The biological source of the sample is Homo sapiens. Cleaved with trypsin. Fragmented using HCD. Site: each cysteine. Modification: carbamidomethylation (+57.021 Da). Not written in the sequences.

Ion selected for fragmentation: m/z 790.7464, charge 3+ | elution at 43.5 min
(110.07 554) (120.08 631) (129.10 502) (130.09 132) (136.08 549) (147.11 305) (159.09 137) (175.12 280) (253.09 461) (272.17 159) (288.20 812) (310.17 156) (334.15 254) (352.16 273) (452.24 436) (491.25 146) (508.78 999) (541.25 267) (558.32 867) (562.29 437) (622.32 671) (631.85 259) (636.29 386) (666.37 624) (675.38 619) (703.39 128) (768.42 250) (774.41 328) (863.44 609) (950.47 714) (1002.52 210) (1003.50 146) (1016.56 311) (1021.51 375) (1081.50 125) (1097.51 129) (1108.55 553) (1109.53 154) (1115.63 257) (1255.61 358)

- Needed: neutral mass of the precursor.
  Take the m/z, subtract 1.00728, multiply what remains by 3, and you get 2369.217 Da.

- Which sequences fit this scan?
  AELHRPQALVFSASGMIATNTR
Conf.: 0.99

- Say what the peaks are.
    175.12 y1
  491.25 y4
  562.29 y5
  675.38 y6
  863.44 y8
  950.47 y9
  1021.51 y10
  1255.61 y12
  452.24 b8++
  1016.56 b9
  508.78 b9++
  1115.63 b10
  558.32 b10++
  631.85 b11++
  1003.50 y10-H2O
  666.37 b12-H2O++
  774.41 b15-NH3++
  110.07 immonium H
  120.08 immonium F

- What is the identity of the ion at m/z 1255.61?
  That peak, m/z 1255.61, is y12: the last 12 residues (FSASGMIATNTR), charge 1+.

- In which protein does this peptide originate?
  Bridge-like lipid transfer protein family member 3A (BLTP3A, Q6BDS2), residues 600 to 621.